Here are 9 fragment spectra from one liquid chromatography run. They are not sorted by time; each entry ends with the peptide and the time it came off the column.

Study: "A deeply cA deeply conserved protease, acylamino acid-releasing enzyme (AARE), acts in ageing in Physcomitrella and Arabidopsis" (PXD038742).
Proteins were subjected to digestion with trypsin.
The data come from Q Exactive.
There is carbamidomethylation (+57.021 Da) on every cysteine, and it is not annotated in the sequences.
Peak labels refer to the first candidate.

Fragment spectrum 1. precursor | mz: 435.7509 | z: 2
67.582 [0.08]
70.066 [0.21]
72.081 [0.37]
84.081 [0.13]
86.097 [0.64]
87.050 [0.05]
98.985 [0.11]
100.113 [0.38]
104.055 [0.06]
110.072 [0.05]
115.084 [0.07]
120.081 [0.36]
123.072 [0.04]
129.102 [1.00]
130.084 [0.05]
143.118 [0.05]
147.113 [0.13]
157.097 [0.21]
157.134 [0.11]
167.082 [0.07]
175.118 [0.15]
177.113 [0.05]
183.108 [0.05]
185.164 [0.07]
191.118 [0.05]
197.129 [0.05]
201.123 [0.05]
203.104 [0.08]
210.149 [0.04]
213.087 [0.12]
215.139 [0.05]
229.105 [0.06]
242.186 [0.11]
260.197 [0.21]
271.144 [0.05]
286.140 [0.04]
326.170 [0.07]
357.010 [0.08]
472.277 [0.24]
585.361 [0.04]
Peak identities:
147.113 → y1
260.197 → y2
472.277 → y4
585.361 → y5
157.097 → b2
286.140 → b3
130.084 → y1-NH3
242.186 → y2-H2O
129.102 → a2
213.087 → int PD
326.170 → int LPD
70.066 → immonium P
72.081 → immonium V
84.081 → immonium K-NH3
86.097 → immonium L/I
Peptide call: GVELPDLK
Certainty: 0.99
tR = 36.5 min

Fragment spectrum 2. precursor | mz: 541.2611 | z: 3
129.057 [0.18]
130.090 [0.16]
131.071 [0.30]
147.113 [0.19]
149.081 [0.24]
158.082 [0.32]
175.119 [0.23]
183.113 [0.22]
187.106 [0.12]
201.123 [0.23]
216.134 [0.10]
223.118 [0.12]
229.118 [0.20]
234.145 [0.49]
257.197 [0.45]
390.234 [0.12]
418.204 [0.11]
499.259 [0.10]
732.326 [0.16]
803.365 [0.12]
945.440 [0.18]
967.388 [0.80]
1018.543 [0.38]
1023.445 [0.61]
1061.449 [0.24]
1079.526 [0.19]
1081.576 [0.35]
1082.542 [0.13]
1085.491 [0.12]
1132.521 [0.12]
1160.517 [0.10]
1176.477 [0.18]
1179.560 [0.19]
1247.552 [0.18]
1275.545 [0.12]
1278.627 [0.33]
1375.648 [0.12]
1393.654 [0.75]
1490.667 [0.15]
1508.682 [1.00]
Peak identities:
147.113 → y1
234.145 → y2
390.234 → y4
1179.560 → y11
1278.627 → y12
1393.654 → y13
1508.682 → y14
229.118 → b2
216.134 → y2-H2O
187.106 → y4-NH3 2+
1375.648 → y13-H2O
1490.667 → y14-H2O
201.123 → a2
Peptide call: LDDVERDSSSQGVSK
Certainty: 0.99
tR = 25.5 min

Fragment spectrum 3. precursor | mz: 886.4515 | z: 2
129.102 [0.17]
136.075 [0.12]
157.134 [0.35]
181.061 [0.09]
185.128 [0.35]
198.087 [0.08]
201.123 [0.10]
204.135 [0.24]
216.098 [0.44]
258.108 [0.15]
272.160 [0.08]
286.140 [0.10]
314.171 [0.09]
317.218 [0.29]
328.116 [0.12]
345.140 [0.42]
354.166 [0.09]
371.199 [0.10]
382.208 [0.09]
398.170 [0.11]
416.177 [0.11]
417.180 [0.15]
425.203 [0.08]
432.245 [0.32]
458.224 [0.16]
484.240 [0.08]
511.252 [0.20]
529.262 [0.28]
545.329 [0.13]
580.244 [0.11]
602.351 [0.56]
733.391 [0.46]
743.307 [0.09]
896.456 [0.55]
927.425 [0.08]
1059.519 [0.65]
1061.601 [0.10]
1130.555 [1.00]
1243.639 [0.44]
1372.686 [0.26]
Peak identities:
204.135 → y2
317.218 → y3
432.245 → y4
545.329 → y5
602.351 → y6
733.391 → y7
896.456 → y8
1059.519 → y9
1130.555 → y10
1243.639 → y11
1372.686 → y12
185.128 → b2
272.160 → b3
529.262 → b5
129.102 → y1-H2O
382.208 → b4-H2O
511.252 → b5-H2O
157.134 → a2
198.087 → int SQ-H2O
201.123 → int LS
216.098 → int SQ
258.108 → int QE
286.140 → int GLD
314.171 → int EIA
345.140 → int SQE
398.170 → int AYY
417.180 → int MGLD
458.224 → int LSQE
136.075 → immonium Y
Peptide call: ALSQEIAYYMGLDLGK
Certainty: 0.99
tR = 45.0 min

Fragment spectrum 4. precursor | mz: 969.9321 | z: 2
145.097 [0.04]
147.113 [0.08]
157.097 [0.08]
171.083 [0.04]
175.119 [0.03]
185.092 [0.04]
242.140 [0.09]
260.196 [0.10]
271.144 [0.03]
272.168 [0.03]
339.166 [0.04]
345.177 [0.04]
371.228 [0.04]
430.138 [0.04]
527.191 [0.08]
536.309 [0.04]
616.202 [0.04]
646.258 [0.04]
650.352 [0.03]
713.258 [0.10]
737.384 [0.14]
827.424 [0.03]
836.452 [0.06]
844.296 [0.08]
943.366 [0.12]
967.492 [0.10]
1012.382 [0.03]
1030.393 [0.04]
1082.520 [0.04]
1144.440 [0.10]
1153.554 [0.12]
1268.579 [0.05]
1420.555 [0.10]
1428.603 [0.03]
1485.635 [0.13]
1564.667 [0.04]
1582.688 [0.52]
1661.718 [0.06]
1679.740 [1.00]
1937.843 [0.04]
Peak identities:
147.113 → y1
260.196 → y2
536.309 → y4
650.352 → y5
737.384 → y6
836.452 → y7
967.492 → y8
1082.520 → y9
1153.554 → y10
1268.579 → y11
1428.603 → y12
1485.635 → y13
1582.688 → y14
1679.740 → y15
371.228 → y3-H2O
1564.667 → y14-H2O
1661.718 → y15-H2O
339.166 → b4-H2O
145.097 → a2
157.097 → int SP-CO
185.092 → int SP
430.138 → int PGCD
527.191 → int PPGCD
616.202 → int PGCDAD
Peptide call: TASPPGCDADMVSNFELK
Certainty: 0.99
tR = 39.4 min

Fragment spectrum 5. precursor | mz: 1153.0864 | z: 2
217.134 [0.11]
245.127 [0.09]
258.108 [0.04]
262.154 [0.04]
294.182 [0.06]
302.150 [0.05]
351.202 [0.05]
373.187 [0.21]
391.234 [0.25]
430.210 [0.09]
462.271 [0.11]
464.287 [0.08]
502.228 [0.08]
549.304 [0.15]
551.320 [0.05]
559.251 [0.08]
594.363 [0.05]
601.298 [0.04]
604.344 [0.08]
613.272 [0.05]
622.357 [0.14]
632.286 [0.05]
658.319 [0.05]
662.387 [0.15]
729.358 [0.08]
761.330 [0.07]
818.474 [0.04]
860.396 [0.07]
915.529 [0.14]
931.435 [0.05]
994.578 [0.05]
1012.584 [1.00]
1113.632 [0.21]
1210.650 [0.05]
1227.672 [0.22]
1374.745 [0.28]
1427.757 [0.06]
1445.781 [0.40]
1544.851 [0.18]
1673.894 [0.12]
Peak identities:
294.182 → y2
391.234 → y3
462.271 → y4
549.304 → y5
662.387 → y6
818.474 → y8
915.529 → y9
1012.584 → y10
1113.632 → y11
1227.672 → y12
1374.745 → y13
1445.781 → y14
1544.851 → y15
1673.894 → y16
632.286 → b6
761.330 → b7
860.396 → b8
931.435 → b9
994.578 → y10-H2O
1210.650 → y12-NH3
1427.757 → y14-H2O
217.134 → int PF-CO
245.127 → int PF
258.108 → int QE
302.150 → int GPF
351.202 → int PPGV
373.187 → int PFQ
430.210 → int GPFQ
464.287 → int PPGVL
502.228 → int PFQE
551.320 → int PPGVLS
601.298 → int PFQEV
Peptide call: MAGPFQEVAFNTPPGVLSAPFK
Certainty: 0.99
tR = 44.8 min

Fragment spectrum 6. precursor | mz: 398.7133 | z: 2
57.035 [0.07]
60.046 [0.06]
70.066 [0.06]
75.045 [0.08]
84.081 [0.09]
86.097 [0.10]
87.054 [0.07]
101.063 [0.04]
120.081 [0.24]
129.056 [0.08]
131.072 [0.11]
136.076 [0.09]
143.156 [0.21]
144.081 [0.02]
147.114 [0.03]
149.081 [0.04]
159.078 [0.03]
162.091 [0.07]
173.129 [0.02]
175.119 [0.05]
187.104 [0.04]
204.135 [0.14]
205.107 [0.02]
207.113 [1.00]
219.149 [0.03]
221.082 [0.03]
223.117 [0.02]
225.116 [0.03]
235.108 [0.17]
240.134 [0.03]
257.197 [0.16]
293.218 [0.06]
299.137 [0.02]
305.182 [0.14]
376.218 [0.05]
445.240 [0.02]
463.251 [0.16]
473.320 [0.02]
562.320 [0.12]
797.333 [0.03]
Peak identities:
147.114 → y1
204.135 → y2
305.182 → y3
376.218 → y4
463.251 → y5
562.320 → y6
235.108 → b2
445.240 → y5-H2O
207.113 → a2
159.078 → int SA
84.081 → immonium K-NH3
120.081 → immonium F
Peptide call: SFVSATGK
Certainty: 0.99
tR = 26.8 min

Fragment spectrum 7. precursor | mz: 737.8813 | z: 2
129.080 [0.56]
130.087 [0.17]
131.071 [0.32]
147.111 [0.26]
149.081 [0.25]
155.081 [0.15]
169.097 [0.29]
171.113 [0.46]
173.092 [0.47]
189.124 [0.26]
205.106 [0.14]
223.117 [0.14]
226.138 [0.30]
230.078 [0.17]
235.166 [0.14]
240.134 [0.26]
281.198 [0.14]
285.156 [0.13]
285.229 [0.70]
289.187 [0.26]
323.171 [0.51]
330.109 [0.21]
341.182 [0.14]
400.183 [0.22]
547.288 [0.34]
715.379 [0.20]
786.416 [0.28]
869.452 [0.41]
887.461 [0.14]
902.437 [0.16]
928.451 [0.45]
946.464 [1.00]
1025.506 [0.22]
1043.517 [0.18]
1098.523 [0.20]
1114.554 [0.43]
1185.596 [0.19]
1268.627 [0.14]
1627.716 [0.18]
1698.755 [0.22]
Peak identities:
189.124 → y2
171.113 → b2
285.156 → b3
400.183 → b4
946.464 → b9
1043.517 → b10
1114.554 → b11
1185.596 → b12
928.451 → b9-H2O
1025.506 → b10-H2O
1268.627 → b13-H2O
240.134 → int PAA
341.182 → int DPK
547.288 → int PKYGT
Peptide call: AVNDPKYGTPAATAV
Certainty: 0.99
tR = 31.2 min

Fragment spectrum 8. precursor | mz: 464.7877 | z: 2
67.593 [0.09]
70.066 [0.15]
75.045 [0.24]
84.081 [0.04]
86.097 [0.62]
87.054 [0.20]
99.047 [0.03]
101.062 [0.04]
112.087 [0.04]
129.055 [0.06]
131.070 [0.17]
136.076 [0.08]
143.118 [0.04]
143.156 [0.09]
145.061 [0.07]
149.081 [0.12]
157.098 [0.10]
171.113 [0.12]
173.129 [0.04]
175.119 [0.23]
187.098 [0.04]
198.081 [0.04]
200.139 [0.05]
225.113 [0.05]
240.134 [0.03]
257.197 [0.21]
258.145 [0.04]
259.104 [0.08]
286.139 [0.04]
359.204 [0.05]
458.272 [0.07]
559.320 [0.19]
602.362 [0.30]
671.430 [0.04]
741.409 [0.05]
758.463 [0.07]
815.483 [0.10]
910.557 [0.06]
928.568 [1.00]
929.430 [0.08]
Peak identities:
175.119 → y1
671.430 → y6
758.463 → y7
815.483 → y8
171.113 → b2
258.145 → b3
240.134 → b3-H2O
143.118 → a2
928.568 → precursor
86.097 → immonium L/I
112.087 → immonium R-NH3
Peptide call: IGSAGVIRR
Certainty: 0.98
Likely co-fragmented peptide: SGNITVSPR (2+), giving b2 145.061, b3 259.104, y3 359.204, y4 458.272, y5 559.320
tR = 26.8 min

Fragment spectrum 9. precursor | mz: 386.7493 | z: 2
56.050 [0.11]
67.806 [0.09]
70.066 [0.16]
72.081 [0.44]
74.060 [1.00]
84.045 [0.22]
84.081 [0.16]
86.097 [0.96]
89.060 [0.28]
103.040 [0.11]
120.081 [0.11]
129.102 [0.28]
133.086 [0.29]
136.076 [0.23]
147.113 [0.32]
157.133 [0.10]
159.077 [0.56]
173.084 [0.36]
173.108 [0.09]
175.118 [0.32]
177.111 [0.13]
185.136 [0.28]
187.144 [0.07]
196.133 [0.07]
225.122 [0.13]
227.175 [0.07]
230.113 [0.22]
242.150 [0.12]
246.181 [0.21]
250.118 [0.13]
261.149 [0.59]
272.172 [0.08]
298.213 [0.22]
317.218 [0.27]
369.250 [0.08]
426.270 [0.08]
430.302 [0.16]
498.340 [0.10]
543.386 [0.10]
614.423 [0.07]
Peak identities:
147.113 → y1
246.181 → y2
317.218 → y3
430.302 → y4
543.386 → y5
614.423 → y6
159.077 → b2
230.113 → b3
129.102 → y1-H2O
74.060 → a1
227.175 → int LL
242.150 → int GAL
298.213 → int ALL
369.250 → int ALLA
72.081 → immonium V
84.081 → immonium K-NH3
86.097 → immonium L/I
Peptide call: TGALLAVK
Certainty: 0.99
tR = 31.9 min